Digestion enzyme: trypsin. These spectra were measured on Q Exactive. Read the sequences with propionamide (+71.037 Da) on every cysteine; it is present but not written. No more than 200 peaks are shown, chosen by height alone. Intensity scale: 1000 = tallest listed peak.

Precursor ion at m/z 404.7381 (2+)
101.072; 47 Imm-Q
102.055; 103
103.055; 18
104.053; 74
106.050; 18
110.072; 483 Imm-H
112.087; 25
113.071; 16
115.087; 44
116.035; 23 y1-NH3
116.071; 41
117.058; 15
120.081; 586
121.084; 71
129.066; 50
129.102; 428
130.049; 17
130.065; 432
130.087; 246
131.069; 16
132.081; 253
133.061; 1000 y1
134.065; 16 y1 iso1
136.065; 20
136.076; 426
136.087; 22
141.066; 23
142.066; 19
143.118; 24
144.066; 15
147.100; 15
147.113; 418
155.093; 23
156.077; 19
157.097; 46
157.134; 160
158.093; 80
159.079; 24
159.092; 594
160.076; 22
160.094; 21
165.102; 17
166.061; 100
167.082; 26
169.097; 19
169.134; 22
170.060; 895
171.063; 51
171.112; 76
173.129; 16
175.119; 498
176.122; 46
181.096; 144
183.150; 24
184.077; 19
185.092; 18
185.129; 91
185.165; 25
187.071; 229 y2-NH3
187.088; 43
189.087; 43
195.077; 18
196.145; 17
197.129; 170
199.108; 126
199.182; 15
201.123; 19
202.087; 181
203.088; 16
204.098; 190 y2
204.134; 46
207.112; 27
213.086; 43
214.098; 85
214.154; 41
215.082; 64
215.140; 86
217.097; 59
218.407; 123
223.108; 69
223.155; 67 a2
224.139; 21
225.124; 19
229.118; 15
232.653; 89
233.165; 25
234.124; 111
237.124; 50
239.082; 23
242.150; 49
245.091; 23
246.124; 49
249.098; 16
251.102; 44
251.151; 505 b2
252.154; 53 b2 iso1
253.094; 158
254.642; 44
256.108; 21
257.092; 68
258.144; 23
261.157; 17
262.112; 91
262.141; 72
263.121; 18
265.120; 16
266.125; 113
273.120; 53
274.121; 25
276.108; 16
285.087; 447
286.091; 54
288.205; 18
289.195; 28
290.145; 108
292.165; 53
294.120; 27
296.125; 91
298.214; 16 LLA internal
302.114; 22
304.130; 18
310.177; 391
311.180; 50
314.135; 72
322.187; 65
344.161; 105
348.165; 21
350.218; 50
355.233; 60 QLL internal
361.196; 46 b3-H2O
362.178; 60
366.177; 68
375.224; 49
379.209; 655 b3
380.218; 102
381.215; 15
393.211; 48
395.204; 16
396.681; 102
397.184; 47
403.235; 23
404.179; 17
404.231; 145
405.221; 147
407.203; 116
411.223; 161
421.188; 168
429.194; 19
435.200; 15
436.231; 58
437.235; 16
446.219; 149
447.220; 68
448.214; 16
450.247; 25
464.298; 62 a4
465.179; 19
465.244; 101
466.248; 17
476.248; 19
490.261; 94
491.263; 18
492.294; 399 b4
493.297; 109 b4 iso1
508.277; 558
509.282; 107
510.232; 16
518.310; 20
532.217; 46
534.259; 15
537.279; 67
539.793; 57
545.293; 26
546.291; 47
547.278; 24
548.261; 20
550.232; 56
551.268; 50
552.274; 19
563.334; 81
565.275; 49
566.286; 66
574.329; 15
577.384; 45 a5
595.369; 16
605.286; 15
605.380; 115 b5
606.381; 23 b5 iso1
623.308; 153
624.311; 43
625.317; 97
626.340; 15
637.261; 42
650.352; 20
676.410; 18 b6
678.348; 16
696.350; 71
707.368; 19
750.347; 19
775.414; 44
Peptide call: LHQLLAN (good, 95%)
Formula: C36H61N11O10
Precursor mass error: +1.7 ppm
Explained intensity: 22%
Bond coverage: 5 of 6
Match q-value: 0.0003
Measured neutral mass: 807.462 Da
Stretches of unproven order: L1-H2
Probably mixed in: VIHDISEMDR [z=3] - 175.119 is y1, 290.145 is y2, 350.218 is b3, 421.188 is y3, 465.244 is b4, 550.232 is y4, 637.261 is y5, 750.347 is y6